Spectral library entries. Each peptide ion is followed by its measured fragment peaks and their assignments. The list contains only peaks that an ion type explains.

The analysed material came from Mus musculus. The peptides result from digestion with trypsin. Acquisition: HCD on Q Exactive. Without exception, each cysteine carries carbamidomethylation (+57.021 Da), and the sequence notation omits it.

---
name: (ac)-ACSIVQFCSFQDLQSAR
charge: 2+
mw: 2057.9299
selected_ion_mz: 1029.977
productMz: [175.119, 333.188, 343.108, 361.118, 456.191, 474.202, 573.268, 1211.546, 1358.616, 1585.742, 1586.751]
I: [26.8, 45.9, 87.6, 43.5, 100.0, 46.7, 33.8, 59.7, 59.6, 39.6, 49.6]
label: ["y1", "y3", "b3-H2O", "b3", "b4-H2O", "b4", "b5", "y10", "y11", "y13", "y13 iso1"]
How sure: 99%

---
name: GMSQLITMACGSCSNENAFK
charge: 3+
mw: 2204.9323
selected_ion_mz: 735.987
productMz: [161.075, 189.070, 197.129, 198.088, 205.101, 215.140, 216.098, 218.060, 232.075, 233.096, 276.102, 287.081, 294.182, 304.134, 305.092, 311.172, 329.182, 365.219, 386.149, 404.160, 479.263, 489.251, 500.220, 517.247, 608.305, 628.247, 630.329, 637.250, 672.766, 673.267, 722.349, 809.380, 969.412, 1056.441, 1095.460, 1096.445, 1113.463, 1256.474, 1273.492, 1344.535]
I: [31.3, 32.5, 10.7, 15.3, 42.3, 11.2, 62.1, 13.7, 24.6, 46.9, 13.5, 11.8, 47.9, 27.3, 17.0, 10.8, 30.0, 23.3, 17.2, 18.5, 31.8, 15.1, 19.3, 40.4, 21.4, 14.0, 22.0, 34.9, 16.4, 22.6, 32.4, 79.2, 66.7, 40.9, 12.9, 13.8, 100.0, 11.8, 48.6, 33.4]
label: ["a2", "b2", "internal IT-H2O", "internal SQ-H2O", "internal TM-CO", "internal IT", "internal SQ", "internal CG", "internal AC", "internal TM", "b3", "internal CGS-H2O", "y2", "internal TMA", "internal CGS", "internal SQL-H2O", "internal SQL", "y3", "b4-H2O", "b4", "y4", "a5", "b5-NH3", "b5", "y5", "y11-H2O(2+)", "b6", "y11(2+)", "y12(2+)", "y12(2+) iso1", "y6", "y7", "y8", "y9", "y10-H2O", "y10-NH3", "y10", "y11-NH3", "y11", "y12"]
How sure: 99%

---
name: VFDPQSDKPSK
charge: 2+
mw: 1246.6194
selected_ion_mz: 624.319
productMz: [101.071, 120.081, 129.102, 130.087, 147.113, 219.149, 226.118, 234.146, 247.145, 263.103, 331.163, 331.199, 362.172, 428.177, 434.730, 443.735, 459.294, 501.251, 501.748, 574.786, 615.813, 661.349, 886.461, 1001.492]
I: [21.8, 46.0, 61.1, 22.8, 50.3, 75.6, 31.0, 8.5, 30.5, 7.9, 8.8, 16.5, 30.3, 14.8, 12.7, 100.0, 11.7, 18.6, 23.5, 10.6, 18.3, 17.1, 76.4, 21.7]
label: ["imm(Q)", "imm(F)", "y1-H2O", "y1-NH3", "y1", "a2", "internal PQ", "y2", "b2", "internal FD", "internal SDK", "y3", "b3", "internal DPQS", "y8-H2O(2+)", "y8(2+)", "y4", "y9(2+)", "y9(2+) iso1", "y10(2+)", "precursor-NH3(2+)", "y6", "y8", "y9"]
How sure: 99%

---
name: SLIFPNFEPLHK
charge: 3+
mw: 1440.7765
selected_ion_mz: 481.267
productMz: [102.055, 110.072, 120.081, 129.102, 130.086, 147.113, 173.129, 184.108, 199.181, 201.123, 212.103, 227.175, 233.165, 261.160, 262.118, 266.162, 284.172, 303.170, 314.208, 348.205, 359.172, 491.263, 494.310, 564.792, 623.351, 770.420, 867.429, 884.462, 981.508]
I: [6.1, 15.3, 38.0, 4.6, 3.5, 9.9, 100.0, 3.8, 4.7, 25.1, 15.6, 2.0, 19.3, 4.2, 1.9, 4.6, 9.8, 1.8, 6.6, 3.6, 4.9, 27.8, 19.1, 4.9, 2.2, 7.7, 3.2, 9.5, 9.3]
label: ["imm(E)", "imm(H)", "imm(F)", "y1-H2O", "y1-NH3", "y1", "a2", "internal PN-CO", "internal LI-CO", "b2", "internal PN", "internal LI", "internal IF-CO", "internal IF", "internal NF", "y2-H2O", "y2", "y5-H2O(2+)", "b3", "internal PLH", "internal FPN", "y8(2+)", "y4", "y9(2+)", "y5", "y6", "y7-NH3", "y7", "y8"]
How sure: 99%